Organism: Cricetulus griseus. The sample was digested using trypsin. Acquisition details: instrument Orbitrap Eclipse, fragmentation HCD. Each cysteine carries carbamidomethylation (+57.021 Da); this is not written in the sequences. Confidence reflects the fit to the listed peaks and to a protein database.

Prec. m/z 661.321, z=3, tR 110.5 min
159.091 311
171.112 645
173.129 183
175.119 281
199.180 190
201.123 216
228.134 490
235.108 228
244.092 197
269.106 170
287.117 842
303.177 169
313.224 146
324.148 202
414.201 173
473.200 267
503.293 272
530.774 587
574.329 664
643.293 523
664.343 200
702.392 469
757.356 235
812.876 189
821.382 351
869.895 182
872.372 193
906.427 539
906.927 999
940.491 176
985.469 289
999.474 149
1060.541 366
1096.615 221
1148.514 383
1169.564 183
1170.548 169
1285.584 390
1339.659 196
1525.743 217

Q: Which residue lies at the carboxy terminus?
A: The residue is methionine (M).

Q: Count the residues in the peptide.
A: 17 amino acid residues.

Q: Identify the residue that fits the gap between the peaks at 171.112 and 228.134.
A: The residue mass of glycine (G) is 57.021, which matches the gap of 57.022.

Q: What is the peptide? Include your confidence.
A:
1) GIGIENIHYLNDGLWHM [0.99]

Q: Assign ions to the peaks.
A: 906.927 y15²⁺ iso1, 287.117 y2, 171.112 b2, 906.427 y15²⁺, 643.293 y5, 228.134 b3, 1285.584 y10, 1148.514 y9, 821.382 y13²⁺, 159.091 immonium W, 985.469 y8, 473.200 y3, 244.092 internal-EN, 1339.659 b12, 872.372 y7, 812.876 y13-NH3²⁺, 414.201 internal-GIEN, 269.106 y2-H2O

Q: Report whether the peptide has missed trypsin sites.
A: Count: 0.